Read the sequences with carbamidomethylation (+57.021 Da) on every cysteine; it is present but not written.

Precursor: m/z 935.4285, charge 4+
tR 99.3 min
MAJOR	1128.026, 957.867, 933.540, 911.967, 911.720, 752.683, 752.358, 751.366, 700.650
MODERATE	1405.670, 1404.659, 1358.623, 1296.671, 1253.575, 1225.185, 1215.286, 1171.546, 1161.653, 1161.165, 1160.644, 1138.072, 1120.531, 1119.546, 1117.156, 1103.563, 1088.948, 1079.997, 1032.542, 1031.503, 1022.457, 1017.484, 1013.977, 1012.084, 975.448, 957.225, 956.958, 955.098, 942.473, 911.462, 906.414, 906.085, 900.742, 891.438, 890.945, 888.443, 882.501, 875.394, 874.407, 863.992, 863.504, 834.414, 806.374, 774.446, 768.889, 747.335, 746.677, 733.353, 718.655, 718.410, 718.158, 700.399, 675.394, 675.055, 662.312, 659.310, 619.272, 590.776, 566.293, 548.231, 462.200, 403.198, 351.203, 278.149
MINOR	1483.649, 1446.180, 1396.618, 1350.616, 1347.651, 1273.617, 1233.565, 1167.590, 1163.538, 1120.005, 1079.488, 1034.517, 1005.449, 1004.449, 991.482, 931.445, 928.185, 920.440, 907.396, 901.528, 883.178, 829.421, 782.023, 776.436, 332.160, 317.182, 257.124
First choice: TDPYAAGAQFPNYSPMNMNMGVNVAAHHGPGAFFR as its M+1 isotope
Confidence in the match: 90%
Runners-up: none close
Monoisotopic mass: 3736.6762 Da
Explained intensity: 33%
Backbone bonds with an ion: 16 of 34
Taxon: Homo sapiens
Order not fixed by the main ion series: T1-A5, G7-A8, P11-N12, G21-V24, A25-H27, H28-R35
Annotated peaks:
- internal GAQ, 257.124
- internal PYA, 332.160
- internal PYAA, 403.198
- internal PNYS, 462.200
- b5, 548.231
- b6, 619.272
- b8, 747.335
- y21^3, 752.358
- y15^2, 768.889
- y16^2, 834.414
- b9, 875.394
- y8, 888.443
- y17^2, 891.438
- y25^3, 906.085
- y25^3+i, 906.414
- y26^3, 955.098
- y18^2, 956.958
- b10-H2O, 1004.449
- b10-NH3, 1005.449
- y19^2, 1013.977
- b10, 1022.457
- y20^2, 1079.488
- y20^2+i, 1079.997
- y21^2, 1128.026
- y11, 1167.590
- y22^2, 1171.546
- b12, 1233.565
- y25^2, 1358.623
- b13, 1396.618
- b14, 1483.649

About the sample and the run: Sampled organism(s): Homo sapiens. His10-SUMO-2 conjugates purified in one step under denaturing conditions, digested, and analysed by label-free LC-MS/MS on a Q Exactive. Conditions of this sample: strain: U2OS; treatment: untreated; time: 0 h; extract: His10-SUMO-2 conjugate purification (denaturing). Cleavage enzyme: trypsin. Fragmentation | HCD.